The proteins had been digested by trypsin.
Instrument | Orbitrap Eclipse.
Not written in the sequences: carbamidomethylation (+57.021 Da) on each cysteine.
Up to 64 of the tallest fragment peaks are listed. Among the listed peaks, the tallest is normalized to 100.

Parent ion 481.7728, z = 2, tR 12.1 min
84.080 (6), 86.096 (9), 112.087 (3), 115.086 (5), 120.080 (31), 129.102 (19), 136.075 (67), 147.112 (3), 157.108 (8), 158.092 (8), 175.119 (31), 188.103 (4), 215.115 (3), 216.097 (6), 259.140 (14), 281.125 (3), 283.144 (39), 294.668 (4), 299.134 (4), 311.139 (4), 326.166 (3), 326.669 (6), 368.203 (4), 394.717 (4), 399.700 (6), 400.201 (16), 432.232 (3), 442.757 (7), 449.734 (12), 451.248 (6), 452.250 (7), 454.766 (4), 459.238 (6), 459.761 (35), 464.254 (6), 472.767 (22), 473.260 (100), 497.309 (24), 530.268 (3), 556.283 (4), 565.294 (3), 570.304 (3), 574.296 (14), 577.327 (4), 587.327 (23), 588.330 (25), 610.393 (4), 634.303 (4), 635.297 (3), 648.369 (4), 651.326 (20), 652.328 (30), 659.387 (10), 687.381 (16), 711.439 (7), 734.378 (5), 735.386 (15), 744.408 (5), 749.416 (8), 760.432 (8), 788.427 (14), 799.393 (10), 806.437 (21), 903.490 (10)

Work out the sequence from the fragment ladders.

Precursor (2+) at m/z 481.7728: neutral mass 961.531 Da.

We read the y series from the C-terminus, starting from water plus a proton (19.018):
y1 175.119: +156.101 = R
y? 577.327: +402.208 = residues left unassigned
y? 648.369: +71.042 = A
y? 749.416: +101.047 = T
y? 806.437: +57.021 = G
Remaining mass between the last y ion and MH+: 156.10 = R

Series: b; read from: N-terminus; start: a proton (1.007):
b? 574.296: +573.289 = residues left unassigned
b? 687.381: +113.085 = L/I
b? 788.427: +101.046 = T
From the end of the b ladder to the whole peptide (MH+, less water): 156.10 = R

The complement of y 577.327 lies 188.08 from b 574.296: a gap that fits G + M, or S + T (order open)

What the steps support is RGTA<188.08>LTR; they leave the rest open. L is written for L/I.

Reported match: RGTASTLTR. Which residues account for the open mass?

ST weighs 188.080, for the gap of 188.08.
Its calculated mass is 961.530 Da, and the precursor gives 961.531.

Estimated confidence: 99%
Marked peaks: 175.119 [y1]; 577.327 [y5]; 648.369 [y6]; 749.416 [y7]; 806.437 [y8]; 574.296 [b6]; 687.381 [b7]; 788.427 [b8]; 394.717 [b8++]; 157.108 [y1-H2O]; 158.092 [y1-NH3]; 259.140 [y2-NH3]; 368.203 [b4-H2O]; 556.283 [b6-H2O]; 659.387 [a7]; 760.432 [a8]; 472.767 [parent-H2O++]; 473.260 [parent-NH3++]; 86.096 [imm. L/I]; 112.087 [imm. R-NH3]